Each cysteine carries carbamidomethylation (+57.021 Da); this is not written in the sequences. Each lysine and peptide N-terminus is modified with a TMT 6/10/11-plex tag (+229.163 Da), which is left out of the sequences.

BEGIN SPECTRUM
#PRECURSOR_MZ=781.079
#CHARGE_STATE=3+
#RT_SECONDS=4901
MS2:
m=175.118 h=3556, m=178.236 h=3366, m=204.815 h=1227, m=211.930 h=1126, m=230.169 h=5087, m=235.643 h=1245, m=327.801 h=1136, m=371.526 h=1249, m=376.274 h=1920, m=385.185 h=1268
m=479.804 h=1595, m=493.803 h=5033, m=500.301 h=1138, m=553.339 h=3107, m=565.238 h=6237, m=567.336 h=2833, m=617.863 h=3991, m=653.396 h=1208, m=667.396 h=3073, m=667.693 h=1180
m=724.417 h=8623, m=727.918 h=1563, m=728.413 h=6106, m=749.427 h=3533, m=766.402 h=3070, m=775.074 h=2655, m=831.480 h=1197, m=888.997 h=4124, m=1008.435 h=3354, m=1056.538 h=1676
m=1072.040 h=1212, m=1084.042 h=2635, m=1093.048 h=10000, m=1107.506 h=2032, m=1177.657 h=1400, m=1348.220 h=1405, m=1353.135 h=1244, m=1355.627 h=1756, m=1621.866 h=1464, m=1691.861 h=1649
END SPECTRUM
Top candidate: GVNKEFTVNITDTCER - 99%
PTMs: only the fixed ones
Formula: C94[13C]8H167N25[15N]2O33S
Theoretical neutral mass: 2340.2149 Da
Matched intensity: 49%
Cleavages seen: 9 of 15
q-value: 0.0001
Protein: DnaJ heat shock protein family (Hsp40) member A3 (DNAJA3, A0ABI7WH61)
Position in protein: 221-236
Order taken from the database: G1-N3, K4-E5, I10-T11, T13-E15
Peaks accounted for:
- y1, 175.118
- tag ion, 230.169
- b5++, 493.803
- b3, 500.301
- y4, 565.238
- b6++, 567.336
- b7++, 617.863
- b8++, 667.396
- b9++, 724.417
- p-H2O+++, 775.074
- b11++, 831.480
- b12++, 888.997
- y8, 1008.435
- y9, 1107.506
- y11, 1355.627

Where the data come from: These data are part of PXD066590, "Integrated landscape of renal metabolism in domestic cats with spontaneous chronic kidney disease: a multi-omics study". Organism: Felis catus. Peptides were generated by digestion with trypsin. The data come from Orbitrap Fusion Lumos.